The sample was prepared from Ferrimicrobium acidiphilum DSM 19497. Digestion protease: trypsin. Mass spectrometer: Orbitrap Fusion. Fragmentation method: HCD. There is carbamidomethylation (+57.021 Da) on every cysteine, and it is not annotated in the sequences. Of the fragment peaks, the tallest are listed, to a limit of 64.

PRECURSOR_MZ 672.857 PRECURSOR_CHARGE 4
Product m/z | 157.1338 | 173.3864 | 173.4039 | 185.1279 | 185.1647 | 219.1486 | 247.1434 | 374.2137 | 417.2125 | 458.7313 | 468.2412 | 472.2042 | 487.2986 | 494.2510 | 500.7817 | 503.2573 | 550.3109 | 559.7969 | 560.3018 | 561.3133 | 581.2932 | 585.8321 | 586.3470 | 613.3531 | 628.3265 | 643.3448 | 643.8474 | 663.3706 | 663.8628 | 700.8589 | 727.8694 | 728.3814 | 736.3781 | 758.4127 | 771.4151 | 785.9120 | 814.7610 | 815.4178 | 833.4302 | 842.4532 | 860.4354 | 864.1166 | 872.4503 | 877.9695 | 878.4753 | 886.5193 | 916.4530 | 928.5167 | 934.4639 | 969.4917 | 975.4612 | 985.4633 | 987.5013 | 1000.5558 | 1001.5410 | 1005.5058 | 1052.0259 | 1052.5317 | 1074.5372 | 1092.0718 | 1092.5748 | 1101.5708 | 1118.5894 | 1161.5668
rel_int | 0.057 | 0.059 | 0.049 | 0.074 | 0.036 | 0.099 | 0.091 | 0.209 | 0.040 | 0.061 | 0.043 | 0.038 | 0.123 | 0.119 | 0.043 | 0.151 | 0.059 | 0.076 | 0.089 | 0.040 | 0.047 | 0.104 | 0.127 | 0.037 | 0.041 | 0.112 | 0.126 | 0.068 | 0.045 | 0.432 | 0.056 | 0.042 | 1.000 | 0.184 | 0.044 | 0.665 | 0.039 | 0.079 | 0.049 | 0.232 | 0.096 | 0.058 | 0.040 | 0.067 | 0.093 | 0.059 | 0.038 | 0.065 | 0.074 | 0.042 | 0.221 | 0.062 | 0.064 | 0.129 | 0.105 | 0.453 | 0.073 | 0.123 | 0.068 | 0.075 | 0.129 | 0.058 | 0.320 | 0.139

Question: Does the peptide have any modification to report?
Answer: Yes, it is modified: deamidation on N13 and deamidation on N14.

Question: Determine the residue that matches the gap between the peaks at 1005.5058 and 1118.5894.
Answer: Spacing 113.0836 -> leucine or isoleucine (L/I), residue mass 113.0841.

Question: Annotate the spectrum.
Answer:
374.21  y4
487.30  y5 +L
758.41  y8 +GDV
886.52  y9 +K
1000.56  y10 +N
500.78  y10²⁺
550.31  y11²⁺ +V
585.83  y12²⁺ +A
643.34  y13²⁺ +N(+0.98)
700.86  y14²⁺ +N(+0.98)
736.38  y15²⁺ +A
785.91  y16²⁺ +V
842.45  y17²⁺ +L
877.97  y18²⁺ +A
1092.07  y22²⁺
728.38  y22³⁺
814.76  y24³⁺ +MK
247.14  b2 +VF
833.43  b7
417.21  b7²⁺
934.46  b8 +T
1005.51  b9 +A
503.26  b9²⁺
1118.59  b10 +L
559.80  b10²⁺
1052.03  b20²⁺
1101.57  b21²⁺ +V
727.87  y15-NH3²⁺
815.42  b7-H2O
916.45  b8-H2O
458.73  b8-H2O²⁺
987.50  b9-H2O
494.25  b9-H2O²⁺
219.15  a2
157.13  int(AL-CO)
185.13  int(AL)
560.30  b10²⁺ 13C
643.85  y13²⁺ 13C
878.48  y18²⁺ 13C
1052.53  b20²⁺ 13C
1092.57  y22²⁺ 13C

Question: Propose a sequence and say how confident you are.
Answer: VFMKPETTALVAN(+0.98)N(+0.98)AVNKGDVLGAAR (0.99)

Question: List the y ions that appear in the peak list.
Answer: y4, y5, y8, y9, y10, y11, y12, y13, y14, y15, y16, y17, y18, y22 and y24.

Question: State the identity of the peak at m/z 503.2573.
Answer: m/z 503.2573 is labelled b9²⁺, which refers to the first 9 residues (VFMKPETTA), charge 2+.

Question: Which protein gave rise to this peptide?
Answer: Cyclic pyranopterin monophosphate synthase (moaC, A0A0D8FXC7), residues 36 to 61.